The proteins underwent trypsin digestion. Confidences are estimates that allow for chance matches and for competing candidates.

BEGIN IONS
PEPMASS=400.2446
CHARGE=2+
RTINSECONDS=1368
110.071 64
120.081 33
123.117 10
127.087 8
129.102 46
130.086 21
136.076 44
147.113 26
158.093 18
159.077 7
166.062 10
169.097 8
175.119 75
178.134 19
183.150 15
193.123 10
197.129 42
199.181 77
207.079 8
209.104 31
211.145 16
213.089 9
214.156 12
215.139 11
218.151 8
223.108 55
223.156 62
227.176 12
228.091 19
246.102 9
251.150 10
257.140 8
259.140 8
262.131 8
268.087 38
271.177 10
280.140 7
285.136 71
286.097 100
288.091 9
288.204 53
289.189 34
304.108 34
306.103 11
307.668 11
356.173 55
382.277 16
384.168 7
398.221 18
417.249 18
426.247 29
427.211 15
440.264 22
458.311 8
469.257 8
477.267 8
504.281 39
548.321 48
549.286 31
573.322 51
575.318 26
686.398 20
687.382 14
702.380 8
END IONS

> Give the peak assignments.
147.11  y1 +K
218.15  y2 +A
289.19  y3 +A
426.25  y4 +H
573.32  y5 +F
686.40  y6 +I
227.18  b2 +LI
129.10  y1-H2O
130.09  y1-NH3
271.18  y3-H2O
199.18  a2
280.14  int. HAA
356.17  int. FHA
398.22  int. IFH
427.21  int. FHAA
469.26  int. IFHA
110.07  H immonium
120.08  F immonium

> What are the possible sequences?
LIFHAAK
How sure: very likely, 90%
Other candidates: LLFHAAK (long shot, 5%)

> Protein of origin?
ER membrane protein complex subunit 8/9 homolog (EMC8-9, Q9W1Y1), residues 14 to 20 (shared; other genes: 1).

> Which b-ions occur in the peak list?
b2.

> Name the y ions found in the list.
y1, y2, y3, y4, y5 and y6.